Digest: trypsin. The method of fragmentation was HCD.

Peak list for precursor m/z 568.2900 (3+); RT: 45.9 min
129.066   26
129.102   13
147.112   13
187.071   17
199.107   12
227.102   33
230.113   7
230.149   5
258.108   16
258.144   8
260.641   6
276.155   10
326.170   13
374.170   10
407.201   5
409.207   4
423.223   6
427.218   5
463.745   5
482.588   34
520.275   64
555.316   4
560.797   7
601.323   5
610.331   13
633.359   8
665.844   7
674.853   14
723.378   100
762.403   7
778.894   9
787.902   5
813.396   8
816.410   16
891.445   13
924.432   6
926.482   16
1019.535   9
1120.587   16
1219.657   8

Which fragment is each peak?
129.066 b2 | 129.102 y1-H2O | 147.112 y1 | 187.071 int GE | 199.107 int EP-CO | 227.102 int EP | 230.113 a3 | 230.149 int TK | 258.108 b3 | 258.144 y2-H2O | 260.641 y4^2 | 276.155 y2 | 326.170 int PEV | 374.170 int PFE | 423.223 y3 | 427.218 int PEVT | 482.588 y12^3 | 520.275 y4 | 555.316 int PEVTK | 560.797 y9^2 | 601.323 y10-H2O^2 | 610.331 y10^2 | 633.359 y5 | 665.844 y11-H2O^2 | 674.853 y11^2 | 723.378 y12^2 | 762.403 y6 | 778.894 y13-H2O^2 | 787.902 y13^2 | 816.410 y14^2 | 891.445 y7 | 924.432 b9-NH3 | 1019.535 y8 | 1120.587 y9 | 1219.657 y10

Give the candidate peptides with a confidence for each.
1) AGEPEVTKEEIPFEK (prob. 99%)